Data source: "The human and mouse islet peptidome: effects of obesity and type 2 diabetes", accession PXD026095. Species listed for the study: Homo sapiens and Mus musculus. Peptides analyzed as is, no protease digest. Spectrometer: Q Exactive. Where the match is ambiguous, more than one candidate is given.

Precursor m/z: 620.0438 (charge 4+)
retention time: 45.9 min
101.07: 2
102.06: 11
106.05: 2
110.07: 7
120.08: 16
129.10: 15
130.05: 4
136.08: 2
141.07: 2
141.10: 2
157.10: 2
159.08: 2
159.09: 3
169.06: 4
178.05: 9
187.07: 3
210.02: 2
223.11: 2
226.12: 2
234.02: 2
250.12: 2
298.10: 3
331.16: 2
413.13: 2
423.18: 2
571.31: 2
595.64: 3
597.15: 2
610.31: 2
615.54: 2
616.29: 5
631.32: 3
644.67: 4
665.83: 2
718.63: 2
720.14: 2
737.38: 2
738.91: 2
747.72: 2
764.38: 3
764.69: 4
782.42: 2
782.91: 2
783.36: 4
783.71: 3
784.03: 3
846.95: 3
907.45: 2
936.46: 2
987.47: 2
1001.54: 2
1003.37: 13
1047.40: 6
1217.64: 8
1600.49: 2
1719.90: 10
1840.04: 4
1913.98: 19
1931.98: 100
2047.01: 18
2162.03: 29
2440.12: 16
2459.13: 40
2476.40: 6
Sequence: EGEDDPDRSMKLSFRTRAYGF
How sure: 90%
Not ruled out: none
PTMs: none
Theoretical neutral mass: 2476.1441 Da
Precursor mass error: +0.8 ppm
Intensity explained: 54%
Source protein: Chromogranin-A (Chga, P26339)
Protein positions: 375-395
Taxon: Mus musculus
Neutral mass: 2476.146 Da
Order not fixed by the main ion series: P6-D7, R8-K11, L12-Y19, G20-F21
Peak annotations: y2 +GF = 223.11, y10 = 1217.64, y14 = 1719.90, y16 +PD = 1931.98, y16+++ = 644.67, y17 +D = 2047.01, y18 +D = 2162.03, y20+++ +GE = 783.36, b2 +EG = 187.07, y16-H2O = 1913.98, b2-H2O = 169.06, b3-H2O = 298.10, b4-H2O = 413.13, a1 = 102.06, a2 = 159.08, parent-H2O++++ = 615.54, Imm-F = 120.08, Imm-Y = 136.08